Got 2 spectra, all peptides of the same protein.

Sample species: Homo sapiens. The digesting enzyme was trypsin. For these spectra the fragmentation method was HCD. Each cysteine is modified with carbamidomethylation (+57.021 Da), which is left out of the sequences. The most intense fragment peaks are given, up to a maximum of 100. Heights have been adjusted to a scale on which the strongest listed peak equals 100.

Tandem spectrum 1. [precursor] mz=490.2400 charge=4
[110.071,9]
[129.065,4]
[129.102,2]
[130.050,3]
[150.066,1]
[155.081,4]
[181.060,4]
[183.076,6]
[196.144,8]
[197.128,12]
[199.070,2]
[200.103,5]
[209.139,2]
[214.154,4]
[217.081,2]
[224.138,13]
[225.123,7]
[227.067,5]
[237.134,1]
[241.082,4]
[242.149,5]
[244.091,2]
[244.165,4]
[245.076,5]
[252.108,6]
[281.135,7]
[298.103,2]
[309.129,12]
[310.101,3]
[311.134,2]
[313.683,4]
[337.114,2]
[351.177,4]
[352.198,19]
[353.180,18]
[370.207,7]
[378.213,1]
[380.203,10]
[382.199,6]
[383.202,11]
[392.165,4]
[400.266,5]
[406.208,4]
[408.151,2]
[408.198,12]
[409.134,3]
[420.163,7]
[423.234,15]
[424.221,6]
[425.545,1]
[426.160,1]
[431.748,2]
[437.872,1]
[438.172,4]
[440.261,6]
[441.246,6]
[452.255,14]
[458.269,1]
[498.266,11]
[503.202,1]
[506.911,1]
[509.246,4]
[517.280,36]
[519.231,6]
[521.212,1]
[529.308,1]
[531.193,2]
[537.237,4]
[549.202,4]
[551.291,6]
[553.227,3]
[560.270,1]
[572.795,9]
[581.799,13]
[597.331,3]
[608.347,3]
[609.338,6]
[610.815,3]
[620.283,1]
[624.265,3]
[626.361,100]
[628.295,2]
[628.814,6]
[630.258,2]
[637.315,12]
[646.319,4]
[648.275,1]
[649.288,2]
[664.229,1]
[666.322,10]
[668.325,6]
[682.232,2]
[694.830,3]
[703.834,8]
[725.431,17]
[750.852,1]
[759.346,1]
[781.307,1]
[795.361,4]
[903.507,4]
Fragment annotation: 244.165: y2, 400.266: y3, 529.308: y4, 626.361: y5, 313.683: y5²⁺, 725.431: y6, 431.748: y7²⁺, 517.280: y10²⁺, 581.799: y11²⁺, 646.319: y12²⁺, 703.834: y13²⁺, 225.123: b2, 353.180: b3, 424.221: b4, 129.102: y1-H2O, 608.347: y5-H2O, 609.338: y5-NH3, 423.234: y7-NH3²⁺, 572.795: y11-H2O²⁺, 637.315: y12-H2O²⁺, 694.830: y13-H2O²⁺, 759.346: y14-NH3²⁺, 406.208: b4-H2O, 649.288: b6-H2O, 197.128: a2, 200.103: internal QA, 209.139: internal HV-CO, 214.154: internal LQ-CO, 217.081: internal DE-CO, 227.067: internal DE-H2O, 237.134: internal HV, 242.149: internal LQ, 244.091: internal QD, 245.076: internal DE, 252.108: internal GGH, 309.129: internal GGGH, 351.177: internal GGHV, 383.202: internal PER, 441.246: internal LQAQ, 110.071: imm H
Interpretation: (-17.03)-QLQAQDEEGGGHVPERPK
Estimated confidence: confident, 99%

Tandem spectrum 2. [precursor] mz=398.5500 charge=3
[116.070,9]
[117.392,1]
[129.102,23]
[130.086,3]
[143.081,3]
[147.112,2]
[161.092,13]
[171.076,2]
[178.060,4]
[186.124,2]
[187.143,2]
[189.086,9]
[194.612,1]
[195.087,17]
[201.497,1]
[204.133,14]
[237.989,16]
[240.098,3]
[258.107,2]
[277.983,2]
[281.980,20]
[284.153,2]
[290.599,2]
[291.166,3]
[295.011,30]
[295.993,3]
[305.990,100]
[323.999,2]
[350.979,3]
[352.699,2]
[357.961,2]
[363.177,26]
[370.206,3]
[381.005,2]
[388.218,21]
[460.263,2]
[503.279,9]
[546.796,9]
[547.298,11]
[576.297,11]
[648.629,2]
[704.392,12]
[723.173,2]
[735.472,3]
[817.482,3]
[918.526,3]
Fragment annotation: 147.112: y1, 204.133: y2, 291.166: y3, 388.218: y4, 194.612: y4²⁺, 576.297: y6, 704.392: y7, 352.699: y7²⁺, 817.482: y8, 918.526: y9, 503.279: y10²⁺, 546.796: y11²⁺, 189.086: b2, 129.102: y1-H2O, 130.086: y1-NH3, 186.124: y2-H2O, 370.206: y4-H2O, 171.076: b2-H2O, 258.107: b3-H2O, 161.092: a2, 547.298: y11²⁺ iso1
Interpretation: TSSTIKSTPSGK
Estimated confidence: confident, 99%

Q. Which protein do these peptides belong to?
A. Lymphocyte-specific protein 1 (LSP1, P33241).

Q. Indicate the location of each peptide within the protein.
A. QLQAQDEEGGGHVPERPK (43-60), TSSTIKSTPSGK (305-316).

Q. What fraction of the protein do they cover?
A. 30/339 residues (9%).